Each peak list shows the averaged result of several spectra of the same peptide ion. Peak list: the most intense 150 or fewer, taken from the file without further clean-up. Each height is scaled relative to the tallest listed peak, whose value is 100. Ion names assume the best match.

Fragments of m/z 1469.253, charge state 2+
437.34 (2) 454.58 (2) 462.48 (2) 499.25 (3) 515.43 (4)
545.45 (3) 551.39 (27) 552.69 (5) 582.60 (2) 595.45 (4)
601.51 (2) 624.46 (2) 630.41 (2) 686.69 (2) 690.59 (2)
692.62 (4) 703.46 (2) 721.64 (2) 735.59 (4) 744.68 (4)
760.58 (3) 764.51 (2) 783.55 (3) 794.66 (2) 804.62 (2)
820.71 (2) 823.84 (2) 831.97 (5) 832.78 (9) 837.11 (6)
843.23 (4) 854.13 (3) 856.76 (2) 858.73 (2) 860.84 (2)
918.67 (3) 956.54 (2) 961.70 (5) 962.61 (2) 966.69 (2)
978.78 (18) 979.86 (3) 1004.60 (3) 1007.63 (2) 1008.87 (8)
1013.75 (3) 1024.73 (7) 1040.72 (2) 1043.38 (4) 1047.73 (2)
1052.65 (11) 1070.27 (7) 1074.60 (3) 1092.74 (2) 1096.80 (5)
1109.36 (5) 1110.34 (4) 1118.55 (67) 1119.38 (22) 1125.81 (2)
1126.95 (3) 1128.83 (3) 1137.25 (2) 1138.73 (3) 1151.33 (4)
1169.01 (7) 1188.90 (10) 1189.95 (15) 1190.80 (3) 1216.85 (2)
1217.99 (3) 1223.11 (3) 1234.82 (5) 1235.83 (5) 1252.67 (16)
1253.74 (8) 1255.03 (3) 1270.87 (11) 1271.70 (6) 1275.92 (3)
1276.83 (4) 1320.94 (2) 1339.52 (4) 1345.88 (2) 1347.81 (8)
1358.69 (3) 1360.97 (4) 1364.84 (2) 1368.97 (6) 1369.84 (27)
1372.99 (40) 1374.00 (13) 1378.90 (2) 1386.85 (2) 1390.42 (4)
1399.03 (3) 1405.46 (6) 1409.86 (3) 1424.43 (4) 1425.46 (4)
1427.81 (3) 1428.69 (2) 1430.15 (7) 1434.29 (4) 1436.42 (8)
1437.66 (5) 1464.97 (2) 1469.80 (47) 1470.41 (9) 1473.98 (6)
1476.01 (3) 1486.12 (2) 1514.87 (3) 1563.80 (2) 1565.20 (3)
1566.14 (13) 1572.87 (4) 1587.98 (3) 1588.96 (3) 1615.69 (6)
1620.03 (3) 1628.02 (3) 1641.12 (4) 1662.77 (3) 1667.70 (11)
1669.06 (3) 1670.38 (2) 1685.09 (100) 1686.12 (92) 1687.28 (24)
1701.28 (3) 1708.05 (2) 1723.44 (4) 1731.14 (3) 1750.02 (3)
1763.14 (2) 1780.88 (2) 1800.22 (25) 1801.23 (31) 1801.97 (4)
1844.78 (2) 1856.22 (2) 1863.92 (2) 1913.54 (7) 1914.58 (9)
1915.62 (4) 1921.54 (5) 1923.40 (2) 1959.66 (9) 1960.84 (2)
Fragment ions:
515.43  y5
760.58  y8 +GST
978.78  y10 +FA
1188.90  y12 +PI
1275.92  y13 +S
1372.99  y14 +P
1473.98  y15 +T
1686.12  y17 +PN(deam)
1801.23  y18 +D
1118.55  y22²⁺
1024.73  b10
1252.67  b12 +LD
1464.97  b14 +PN(deam)
1566.14  b15 +T
1750.02  b17 +PS
961.70  y10-NH3
1669.06  y17-NH3
1234.82  b12-H2O
962.61  y10-NH3 iso1
979.86  y10 iso1
1253.74  b12 iso1
1374.00  y14 iso1
1687.28  y17 iso1
Call: EAPVGFTPPQLDPN(deam)TPSPIFAGSTGGLLR
Confidence in the match: high, 95%
Mods: deamidation on N14 | Chemical formula: C133H205N33O42 | Theoretical neutral mass: 2936.4920 Da | Cleavages seen: 11 of 28 | Residues the ladder does not order: E1-T7, P8-Q10, P13-N14, P18-I19, F20-A21, G22-T24, G25-R29

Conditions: Sample species: Arabidopsis thaliana. MS/MS fragmentation: CID. Low-resolution MS/MS; allow 0.5 m/z on fragment masses.